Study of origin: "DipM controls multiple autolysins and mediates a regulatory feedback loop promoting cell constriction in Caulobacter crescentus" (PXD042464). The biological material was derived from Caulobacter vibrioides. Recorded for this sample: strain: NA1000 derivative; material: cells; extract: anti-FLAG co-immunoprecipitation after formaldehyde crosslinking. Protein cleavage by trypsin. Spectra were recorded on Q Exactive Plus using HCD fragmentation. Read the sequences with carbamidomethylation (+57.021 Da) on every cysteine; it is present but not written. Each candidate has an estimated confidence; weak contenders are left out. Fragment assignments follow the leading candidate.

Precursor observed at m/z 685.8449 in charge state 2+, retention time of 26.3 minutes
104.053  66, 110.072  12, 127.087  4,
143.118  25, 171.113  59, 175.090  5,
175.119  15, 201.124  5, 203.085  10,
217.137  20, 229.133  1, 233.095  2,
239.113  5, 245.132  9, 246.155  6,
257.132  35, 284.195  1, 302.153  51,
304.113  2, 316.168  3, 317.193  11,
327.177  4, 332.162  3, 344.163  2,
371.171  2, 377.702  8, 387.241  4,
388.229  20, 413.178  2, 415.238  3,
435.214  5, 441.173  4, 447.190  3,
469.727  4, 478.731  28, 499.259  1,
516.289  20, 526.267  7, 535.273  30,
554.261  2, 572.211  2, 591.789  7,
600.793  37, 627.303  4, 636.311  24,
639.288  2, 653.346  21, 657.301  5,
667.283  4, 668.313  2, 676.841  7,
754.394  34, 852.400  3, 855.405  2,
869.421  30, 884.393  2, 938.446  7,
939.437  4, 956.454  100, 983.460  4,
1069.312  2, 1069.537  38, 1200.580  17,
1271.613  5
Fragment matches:
104.053,immonium M
110.072,immonium H
143.118,a2
171.113,b2
175.090,internal AM-CO
175.119,y1
201.124,internal LS
203.085,internal AM
217.137,internal ML-CO
229.133,y2-NH3
239.113,internal TH
245.132,internal ML
246.155,y2
302.153,b3
304.113,internal SDT
316.168,internal AML
317.193,y3
327.177,y6²⁺
332.162,internal MLS
377.702,y7²⁺
387.241,a4
388.229,y4
415.238,b4
435.214,y8²⁺
441.173,internal SDTH
447.190,internal MLSD
469.727,y9-H2O²⁺
478.731,y9²⁺
499.259,y5-NH3
516.289,y5
526.267,y10-H2O²⁺
535.273,y10²⁺
554.261,b11-H2O²⁺
591.789,y11-H2O²⁺
600.793,y11²⁺
627.303,y12-H2O²⁺
636.311,y12²⁺
653.346,y6
676.841,prec-H2O²⁺
754.394,y7
852.400,y8-NH3
855.405,b8
869.421,y8
938.446,y9-H2O
956.454,y9
983.460,b9
1069.537,y10
1200.580,y11
1271.613,y12
Proposed sequence: VAMLSDTHQAAAR
Estimated confidence: 0.99
Calculated mass: 1369.6772 Da
Mass error: -1.4 ppm
Explained intensity: 92%
Cleavages seen: 12 of 12